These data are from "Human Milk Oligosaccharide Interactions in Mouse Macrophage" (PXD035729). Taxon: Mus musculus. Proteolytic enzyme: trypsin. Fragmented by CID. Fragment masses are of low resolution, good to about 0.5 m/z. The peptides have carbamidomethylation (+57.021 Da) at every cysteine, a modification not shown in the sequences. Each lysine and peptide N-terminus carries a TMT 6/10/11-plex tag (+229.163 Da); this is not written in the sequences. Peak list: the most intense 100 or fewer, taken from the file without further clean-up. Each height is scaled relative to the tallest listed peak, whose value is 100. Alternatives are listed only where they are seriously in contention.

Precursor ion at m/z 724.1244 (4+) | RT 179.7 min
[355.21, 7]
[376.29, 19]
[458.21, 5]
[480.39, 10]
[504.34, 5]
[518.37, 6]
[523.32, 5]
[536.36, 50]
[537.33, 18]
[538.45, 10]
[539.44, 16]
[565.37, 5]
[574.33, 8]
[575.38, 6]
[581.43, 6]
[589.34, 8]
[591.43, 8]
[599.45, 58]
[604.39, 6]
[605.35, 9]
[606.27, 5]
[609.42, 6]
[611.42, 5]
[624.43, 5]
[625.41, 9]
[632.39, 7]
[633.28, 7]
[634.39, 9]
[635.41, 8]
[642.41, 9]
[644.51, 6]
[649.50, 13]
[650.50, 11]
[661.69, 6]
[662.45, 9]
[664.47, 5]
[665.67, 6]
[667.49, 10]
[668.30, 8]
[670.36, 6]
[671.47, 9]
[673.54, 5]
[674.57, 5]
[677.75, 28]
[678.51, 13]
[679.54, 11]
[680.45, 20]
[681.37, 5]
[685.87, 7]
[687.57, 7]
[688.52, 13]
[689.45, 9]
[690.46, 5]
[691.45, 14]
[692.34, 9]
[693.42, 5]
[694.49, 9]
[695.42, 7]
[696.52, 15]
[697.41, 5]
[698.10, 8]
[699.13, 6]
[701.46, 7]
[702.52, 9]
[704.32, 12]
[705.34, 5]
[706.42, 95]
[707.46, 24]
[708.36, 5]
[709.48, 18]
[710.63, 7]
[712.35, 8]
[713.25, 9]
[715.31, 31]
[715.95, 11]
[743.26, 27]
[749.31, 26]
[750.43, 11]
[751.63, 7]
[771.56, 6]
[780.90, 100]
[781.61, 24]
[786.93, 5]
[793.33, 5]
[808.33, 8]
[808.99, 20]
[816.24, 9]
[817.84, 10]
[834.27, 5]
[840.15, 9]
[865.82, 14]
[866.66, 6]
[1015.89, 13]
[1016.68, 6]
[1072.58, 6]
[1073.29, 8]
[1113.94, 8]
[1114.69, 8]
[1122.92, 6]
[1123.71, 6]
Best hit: AYWQVHMDQLEVGNELTLCK at M+1 - 40%; or AYWQVHMDQ[Deamidated]LEVGNELTLCK - 30%; or AYWQVHMDQLEVGN[Deamidated]ELTLCK - 10%; or AYWQ[Deamidated]VHMDQLEVGNELTLCK - 5%
Observed mass: 2892.468 Da (M+1 peak)
Fragment ions under the best match: y2 at 536.36, y1 at 376.29, y2 isotope at 537.33, y10++ at 696.52, y3 at 649.50, b15++ at 1015.89, b11++ at 816.24